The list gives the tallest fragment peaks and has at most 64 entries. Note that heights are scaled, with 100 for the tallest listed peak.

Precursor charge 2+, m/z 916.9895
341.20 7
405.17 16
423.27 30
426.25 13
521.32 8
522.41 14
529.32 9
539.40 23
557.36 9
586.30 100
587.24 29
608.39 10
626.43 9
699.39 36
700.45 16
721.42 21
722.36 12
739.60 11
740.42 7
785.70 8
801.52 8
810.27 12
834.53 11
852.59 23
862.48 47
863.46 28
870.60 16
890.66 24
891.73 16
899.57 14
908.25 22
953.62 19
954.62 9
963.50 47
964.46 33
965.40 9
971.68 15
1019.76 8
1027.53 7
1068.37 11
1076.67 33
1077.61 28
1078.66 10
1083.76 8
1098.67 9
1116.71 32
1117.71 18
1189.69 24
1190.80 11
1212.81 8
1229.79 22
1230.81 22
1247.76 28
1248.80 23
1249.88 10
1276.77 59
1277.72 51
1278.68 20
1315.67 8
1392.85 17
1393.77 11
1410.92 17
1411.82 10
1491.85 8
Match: TIQTISLLTYLYEM(ox)K (prob. 99%)
PTMs: oxidation on M14
Precursor error: +0.2 ppm
Bonds covered: 9 of 14
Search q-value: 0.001
Organism: Saccharomyces cerevisiae
Order not fixed by the main ion series: T1-I2, Q3-I5, E13-K15
Fragment matches:
341.20 7 ?
405.17 16 ?
423.27 30 y3
426.25 13 b4-H2O
521.32 8 ?
522.41 14 ?
529.32 9 a5
539.40 23 b5-H2O
557.36 9 b5
586.30 100 y4
587.24 29 y4 M+1
608.39 10 ?
626.43 9 b6-H2O
699.39 36 y5
700.45 16 y5 M+1
721.42 21 ?
722.36 12 ?
739.60 11 b7-H2O
740.42 7 ?
785.70 8 ?
801.52 8 ?
810.27 12 y13 2+
834.53 11 ?
852.59 23 b8-H2O
862.48 47 y6
863.46 28 y6 M+1
870.60 16 b8
890.66 24 ?
891.73 16 ?
899.57 14 ?
908.25 22 prec-H2O 2+
953.62 19 b9-H2O
954.62 9 ?
963.50 47 y7
964.46 33 y7 M+1
965.40 9 ?
971.68 15 b9
1019.76 8 ?
1027.53 7 ?
1068.37 11 ?
1076.67 33 y8
1077.61 28 y8 M+1
1078.66 10 ?
1083.76 8 ?
1098.67 9 ?
1116.71 32 b10-H2O
1117.71 18 ?
1189.69 24 y9
1190.80 11 y9 M+1
1212.81 8 ?
1229.79 22 b11-H2O
1230.81 22 ?
1247.76 28 b11
1248.80 23 b11 M+1
1249.88 10 ?
1276.77 59 y10
1277.72 51 y10 M+1
1278.68 20 ?
1315.67 8 ?
1392.85 17 b12-H2O
1393.77 11 b12-H2O M+1
1410.92 17 b12
1411.82 10 b12 M+1
1491.85 8 ?

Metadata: The analysed material came from Saccharomyces cerevisiae. Peptides were generated by digestion with trypsin. The data come from Orbitrap Fusion. Fragments were measured at unit resolution, so match them within 0.5 m/z.